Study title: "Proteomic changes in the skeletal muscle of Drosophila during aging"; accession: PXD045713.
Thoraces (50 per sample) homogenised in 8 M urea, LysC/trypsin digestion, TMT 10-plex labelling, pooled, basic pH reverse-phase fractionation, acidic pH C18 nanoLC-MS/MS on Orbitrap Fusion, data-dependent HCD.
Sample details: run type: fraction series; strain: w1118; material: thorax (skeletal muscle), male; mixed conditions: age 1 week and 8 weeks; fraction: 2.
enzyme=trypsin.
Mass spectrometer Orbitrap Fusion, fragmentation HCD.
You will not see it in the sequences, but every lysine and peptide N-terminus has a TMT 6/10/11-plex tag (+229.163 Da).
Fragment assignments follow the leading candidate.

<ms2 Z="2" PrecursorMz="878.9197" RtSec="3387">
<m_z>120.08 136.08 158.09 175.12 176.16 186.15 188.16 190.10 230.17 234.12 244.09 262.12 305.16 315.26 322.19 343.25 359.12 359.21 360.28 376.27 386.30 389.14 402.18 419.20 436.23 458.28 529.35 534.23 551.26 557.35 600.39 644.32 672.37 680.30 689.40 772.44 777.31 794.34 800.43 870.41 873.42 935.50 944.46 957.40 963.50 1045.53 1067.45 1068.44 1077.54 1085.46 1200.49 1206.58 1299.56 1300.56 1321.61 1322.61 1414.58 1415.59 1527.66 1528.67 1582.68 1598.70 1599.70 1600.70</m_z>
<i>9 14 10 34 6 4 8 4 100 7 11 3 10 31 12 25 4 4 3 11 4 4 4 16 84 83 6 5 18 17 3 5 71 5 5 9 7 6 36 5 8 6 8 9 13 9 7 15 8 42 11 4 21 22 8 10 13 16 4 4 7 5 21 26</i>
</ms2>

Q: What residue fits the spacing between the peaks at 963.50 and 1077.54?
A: The gap amounts to 114.04; the matching residue is asparagine (N) at residue mass 114.04.

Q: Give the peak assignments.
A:
ion	m/z
cleaved tag	230.17
y3	436.23
b2	458.28
b4	672.37
y8	1085.46
b5	800.43
y1	175.12
a1	315.26
b1	343.25
y10 13C	1300.56
y10	1299.56
y4	551.26
b3	557.35
y11 13C	1415.59
y3-NH3	419.20
y8-NH3	1068.44
imm. Y	136.08
b6	963.50
y11	1414.58
y2	322.19
y9	1200.49
internal DQ	244.09
y1-NH3	158.09
y2-NH3	305.16
b9 13C	1322.61
imm. F	120.08
a5	772.44
y7	957.40
b9	1321.61
b7	1077.54
y8-H2O	1067.45
y6-NH3	777.31
internal NF-CO	234.12
a6	935.50
y6	794.34
a3	529.35
y5	680.30
y4-NH3	534.23
precursor-NH3++	870.41
internal NED	359.12
b8	1206.58
internal NF	262.12

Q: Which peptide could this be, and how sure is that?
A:
- IDVDQYNEDNFR, confident, 99%

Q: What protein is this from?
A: Actin-related protein 2/3 complex subunit 5 (Arpc5, Q9VQD8), residues 13 to 24.

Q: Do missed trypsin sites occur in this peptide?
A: The peptide contains none.

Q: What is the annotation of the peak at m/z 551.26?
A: The peak at m/z 551.26 belongs to y4, i.e. the last 4 residues (DNFR), charge 1+.